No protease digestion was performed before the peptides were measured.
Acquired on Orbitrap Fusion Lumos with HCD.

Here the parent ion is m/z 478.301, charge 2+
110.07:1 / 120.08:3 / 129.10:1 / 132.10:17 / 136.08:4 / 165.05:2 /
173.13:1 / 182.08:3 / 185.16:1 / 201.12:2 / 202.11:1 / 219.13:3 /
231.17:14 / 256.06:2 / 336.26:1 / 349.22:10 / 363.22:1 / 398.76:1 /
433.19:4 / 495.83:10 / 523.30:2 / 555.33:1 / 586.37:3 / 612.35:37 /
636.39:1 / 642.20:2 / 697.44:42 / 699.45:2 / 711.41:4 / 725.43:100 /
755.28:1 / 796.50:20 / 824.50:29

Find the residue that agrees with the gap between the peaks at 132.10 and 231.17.
Here the gap is 99.07, a match for valine (V) with its residue mass of 99.07.

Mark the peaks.
132.10 = y1 +L, 231.17 = y2 +V, 555.33 = b5, 612.35 = b6 +G, 725.43 = b7 +I, 363.22 = b7²⁺, 824.50 = b8 +V, 697.44 = a7, 796.50 = a8

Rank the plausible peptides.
{"LRDLGGIVL": 0.99}

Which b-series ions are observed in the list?
b5, b6, b7 and b8.

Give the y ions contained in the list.
y1 and y2.

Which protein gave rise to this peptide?
Aconitate hydratase, mitochondrial (ACO2, Q99798), residues 436 to 444.